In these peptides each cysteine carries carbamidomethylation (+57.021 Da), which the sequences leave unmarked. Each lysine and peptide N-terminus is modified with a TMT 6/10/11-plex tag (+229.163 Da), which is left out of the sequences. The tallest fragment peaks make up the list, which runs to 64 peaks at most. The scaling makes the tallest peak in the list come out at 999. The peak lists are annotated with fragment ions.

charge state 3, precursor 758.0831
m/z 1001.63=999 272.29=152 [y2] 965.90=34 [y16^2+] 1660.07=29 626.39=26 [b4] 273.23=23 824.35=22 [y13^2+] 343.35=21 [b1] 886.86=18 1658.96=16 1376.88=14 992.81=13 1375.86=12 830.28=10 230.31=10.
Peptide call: IPADYVNKPVSEGGDPR (prob. 0.90)
Modifications: only the fixed ones | Calculated mass: 2271.2265 Da | Explained intensity: 18% | Bonds covered: 3 of 16 | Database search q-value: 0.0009 | Protein match: YgeY family selenium metabolism-linked hydrolase (PAPYR_7431, A0ABQ8UGZ3) | Observed mass: 2271.227 Da

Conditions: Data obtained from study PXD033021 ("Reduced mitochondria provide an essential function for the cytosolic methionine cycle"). The sample was taken from Paratrimastix pyriformis. The sample: material: cells; tmt channels: differential centrifugation subcellular fractions (LOPIT). Cleavage enzyme: trypsin. Run on Orbitrap Fusion, fragmented with CID. Fragment tolerance: 0.5 m/z.